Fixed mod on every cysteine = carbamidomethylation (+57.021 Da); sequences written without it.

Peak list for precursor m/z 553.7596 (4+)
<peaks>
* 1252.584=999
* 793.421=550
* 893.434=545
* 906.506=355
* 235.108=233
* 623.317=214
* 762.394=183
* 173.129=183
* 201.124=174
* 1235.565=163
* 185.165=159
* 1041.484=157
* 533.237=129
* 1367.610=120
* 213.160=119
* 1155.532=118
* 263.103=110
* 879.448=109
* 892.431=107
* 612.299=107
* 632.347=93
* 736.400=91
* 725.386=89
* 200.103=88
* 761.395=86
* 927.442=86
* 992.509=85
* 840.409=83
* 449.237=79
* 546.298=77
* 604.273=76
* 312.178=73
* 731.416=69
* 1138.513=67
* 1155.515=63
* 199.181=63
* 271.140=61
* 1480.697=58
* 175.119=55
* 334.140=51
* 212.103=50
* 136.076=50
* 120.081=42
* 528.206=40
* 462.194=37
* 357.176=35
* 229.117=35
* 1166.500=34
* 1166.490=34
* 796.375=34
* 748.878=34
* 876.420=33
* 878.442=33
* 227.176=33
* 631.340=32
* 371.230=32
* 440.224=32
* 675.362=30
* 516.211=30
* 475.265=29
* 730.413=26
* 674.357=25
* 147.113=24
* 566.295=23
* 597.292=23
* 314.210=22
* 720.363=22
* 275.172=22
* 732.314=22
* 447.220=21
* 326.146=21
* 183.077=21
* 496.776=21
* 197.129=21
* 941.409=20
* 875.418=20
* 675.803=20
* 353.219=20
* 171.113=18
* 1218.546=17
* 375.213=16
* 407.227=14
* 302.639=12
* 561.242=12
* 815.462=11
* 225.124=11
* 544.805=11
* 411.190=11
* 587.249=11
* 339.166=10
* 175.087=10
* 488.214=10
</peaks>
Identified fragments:
m/z 175.119: y1 +R
m/z 312.178: y2 +H
m/z 449.237: y3 +H
m/z 225.124: y3²⁺
m/z 612.299: y4 +Y
m/z 725.386: y5 +I
m/z 840.409: y6 +D
m/z 927.442: y7 +S
m/z 1041.484: y8 +N
m/z 1155.532: y9 +N
m/z 1252.584: y10 +P
m/z 1367.610: y11 +D
m/z 1480.697: y12 +L
m/z 263.103: b2 +DF
m/z 334.140: b3 +A
m/z 462.194: b4 +Q
m/z 533.237: b5 +A
m/z 604.273: b6 +A
m/z 1138.513: y9-NH3
m/z 1235.565: y10-NH3
m/z 796.375: y13-NH3²⁺
m/z 516.211: b5-NH3
m/z 587.249: b6-NH3
m/z 235.108: a2
m/z 200.103: internal AQ
m/z 201.124: internal LD-CO
m/z 212.103: internal PN
m/z 229.117: internal LD
m/z 271.140: internal AQA
m/z 326.146: internal PNN
m/z 357.176: internal QLD
m/z 528.206: internal PNNSD
m/z 120.081: imm(F)
m/z 136.076: imm(Y)
Proposed peptides:
1) DFAQAAQLDPNNSDIYHHR	confident, 99%
PTMs: none
Elemental formula: C95H138N30O32
Theoretical neutral mass: 2211.0093 Da
Share of listed intensity explained: 47%
Backbone bonds with an ion: 17 of 18
Protein match: Mitochondrial import receptor subunit TOM70 (LOC113497203, A0A7E5VVS0)
Position in protein: 328-346

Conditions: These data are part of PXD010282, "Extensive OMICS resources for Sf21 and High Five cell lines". Species in the dataset: Spodoptera frugiperda and Trichoplusia ni. Sample details: strain: High Five; material: cells; extract: tryptic peptides, high pH reversed-phase prefractionated; method: MaxQuant Andromeda peak list, HCD FTMS. The enzyme used for digestion was trypsin. Fragment m/z values are singly charged equivalents where a charge could be assigned, and as recorded otherwise.